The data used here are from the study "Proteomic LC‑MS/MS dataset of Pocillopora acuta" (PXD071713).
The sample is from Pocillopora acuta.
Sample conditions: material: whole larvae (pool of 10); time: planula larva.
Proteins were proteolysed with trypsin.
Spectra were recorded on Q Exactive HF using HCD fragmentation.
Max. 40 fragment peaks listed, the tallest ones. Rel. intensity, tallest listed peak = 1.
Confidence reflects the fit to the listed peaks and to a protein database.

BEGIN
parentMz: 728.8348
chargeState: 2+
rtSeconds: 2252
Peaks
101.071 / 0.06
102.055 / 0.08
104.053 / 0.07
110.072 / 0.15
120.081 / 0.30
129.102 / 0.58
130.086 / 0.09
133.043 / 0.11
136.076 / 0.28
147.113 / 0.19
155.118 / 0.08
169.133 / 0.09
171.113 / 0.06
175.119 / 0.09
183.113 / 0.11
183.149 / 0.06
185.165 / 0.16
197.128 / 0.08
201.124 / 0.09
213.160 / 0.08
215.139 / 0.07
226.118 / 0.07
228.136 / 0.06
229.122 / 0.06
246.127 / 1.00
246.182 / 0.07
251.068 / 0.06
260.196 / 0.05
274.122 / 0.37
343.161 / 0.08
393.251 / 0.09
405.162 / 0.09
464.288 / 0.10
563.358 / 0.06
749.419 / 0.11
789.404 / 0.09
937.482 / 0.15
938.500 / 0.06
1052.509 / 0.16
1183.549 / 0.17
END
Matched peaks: 102.055 imm E | 104.053 imm M | 120.081 imm F | 129.102 y1-H2O | 130.086 y1-NH3 | 133.043 a1 | 147.113 y1 | 171.113 internal VA | 246.127 a2 | 246.182 y2 | 274.122 b2 | 393.251 y3 | 405.162 b3 | 464.288 y4 | 563.358 y5 | 749.419 y7 | 937.482 y9 | 1052.509 y10 | 1183.549 y11
Rank 1: C[+57.0215]LMDGMGEVAFVK
Confidence in the match: very strong, 99%
Modifications: carbamidomethylation on C1
Monoisotopic mass: 1455.6560 Da
Precursor mass error: -0.7 ppm
Bond coverage: 9 of 12
Order taken from the database: C1-L2, G5-M6, G7-E8